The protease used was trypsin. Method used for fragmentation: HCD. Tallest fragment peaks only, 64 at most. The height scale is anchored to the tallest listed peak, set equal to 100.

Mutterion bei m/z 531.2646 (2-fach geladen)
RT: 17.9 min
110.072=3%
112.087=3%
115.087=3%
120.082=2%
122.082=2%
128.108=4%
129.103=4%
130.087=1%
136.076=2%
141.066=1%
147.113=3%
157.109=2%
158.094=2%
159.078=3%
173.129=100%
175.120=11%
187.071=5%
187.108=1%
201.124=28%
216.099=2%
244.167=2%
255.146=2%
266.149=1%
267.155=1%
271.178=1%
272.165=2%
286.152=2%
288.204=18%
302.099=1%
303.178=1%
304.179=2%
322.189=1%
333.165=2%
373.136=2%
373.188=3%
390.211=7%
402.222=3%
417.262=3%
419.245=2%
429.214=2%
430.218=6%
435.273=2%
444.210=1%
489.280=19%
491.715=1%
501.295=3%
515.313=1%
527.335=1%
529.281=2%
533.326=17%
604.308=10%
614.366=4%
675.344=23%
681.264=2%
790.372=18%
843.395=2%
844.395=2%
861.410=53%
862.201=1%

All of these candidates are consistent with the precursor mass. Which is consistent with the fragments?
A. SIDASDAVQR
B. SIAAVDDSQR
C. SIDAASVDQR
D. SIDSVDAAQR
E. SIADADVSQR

SIADADVSQR, candidate E. b and y ions with a match: 5 for A, 7 for B, 6 for C, 4 for D and 10 for E.

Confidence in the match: 0.99
Peak labels: 175.120 y1 | 303.178 y2 | 390.211 y3 | 489.280 y4 | 604.308 y5 | 675.344 y6 | 790.372 y7 | 861.410 y8 | 201.124 b2 | 272.165 b3 | 157.109 y1-18 | 158.094 y1-17 | 286.152 y2-17 | 373.188 y3-17 | 843.395 y8-18 | 173.129 a2 | 244.167 a3 | 159.078 AD-28 internal | 187.071 AD internal | 187.108 VS internal | 216.099 SQ internal | 302.099 DAD internal | 373.136 ADAD internal | 112.087 immonium R-17 | 844.395 y8-18 13C